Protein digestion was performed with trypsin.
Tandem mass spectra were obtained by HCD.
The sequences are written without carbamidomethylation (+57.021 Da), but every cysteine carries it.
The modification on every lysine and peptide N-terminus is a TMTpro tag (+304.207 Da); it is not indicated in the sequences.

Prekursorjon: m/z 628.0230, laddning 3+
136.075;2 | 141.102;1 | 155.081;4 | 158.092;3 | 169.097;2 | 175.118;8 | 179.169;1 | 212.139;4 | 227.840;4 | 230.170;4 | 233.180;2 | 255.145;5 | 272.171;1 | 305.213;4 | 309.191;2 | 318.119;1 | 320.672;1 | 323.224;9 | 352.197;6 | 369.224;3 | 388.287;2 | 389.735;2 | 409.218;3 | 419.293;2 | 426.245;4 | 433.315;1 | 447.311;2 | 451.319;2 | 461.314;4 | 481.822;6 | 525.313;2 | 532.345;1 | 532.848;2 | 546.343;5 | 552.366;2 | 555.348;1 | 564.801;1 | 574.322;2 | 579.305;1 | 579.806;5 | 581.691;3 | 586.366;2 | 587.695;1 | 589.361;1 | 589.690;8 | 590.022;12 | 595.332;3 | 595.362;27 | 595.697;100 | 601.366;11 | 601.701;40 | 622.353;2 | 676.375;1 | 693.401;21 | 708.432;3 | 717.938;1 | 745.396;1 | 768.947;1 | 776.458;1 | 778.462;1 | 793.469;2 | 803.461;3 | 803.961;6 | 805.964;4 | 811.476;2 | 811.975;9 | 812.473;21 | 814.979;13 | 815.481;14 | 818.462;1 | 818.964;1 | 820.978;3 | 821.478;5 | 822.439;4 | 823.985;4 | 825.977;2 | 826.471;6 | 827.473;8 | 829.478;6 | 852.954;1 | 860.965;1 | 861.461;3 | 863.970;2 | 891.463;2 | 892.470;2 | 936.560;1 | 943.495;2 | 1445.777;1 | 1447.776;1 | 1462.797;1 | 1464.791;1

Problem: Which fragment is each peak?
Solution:
m/z 175.118: y1 +R
m/z 272.171: y2 +P
m/z 369.224: y3 +P
m/z 426.245: y4 +G
m/z 525.313: y5 +V
m/z 693.401: y7 +PA
m/z 822.439: y8 +E
m/z 461.314: b1 +R
m/z 447.311: b2^2 +K
m/z 595.332: b4^2 +S[+79.9663]E
m/z 158.092: y1-NH3
m/z 255.145: y2-NH3
m/z 352.197: y3-NH3
m/z 409.218: y4-NH3
m/z 676.375: y7-NH3
m/z 891.463: y9-H3PO4
m/z 481.822: b3-H3PO4^2
m/z 546.343: b4-H3PO4^2
m/z 708.432: b8-H3PO4^2
m/z 433.315: a1
m/z 595.362: precursor-H3PO4^3
m/z 305.213: intact tag
m/z 892.470: y9-H3PO4+i

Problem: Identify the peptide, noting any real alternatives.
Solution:
1) RKS[+79.9663]EPAVGPPR	confident, 99%

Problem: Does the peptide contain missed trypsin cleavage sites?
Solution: Missed after R1 and K2; count 2.

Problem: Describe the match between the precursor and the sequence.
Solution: The calculated value is m/z 628.0234, and the resulting error is -0.6 ppm.

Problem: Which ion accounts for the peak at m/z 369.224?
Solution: That peak, m/z 369.224, is y3: the last 3 residues (PPR), charge 1+.

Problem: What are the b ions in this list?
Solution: b1, b2 and b4.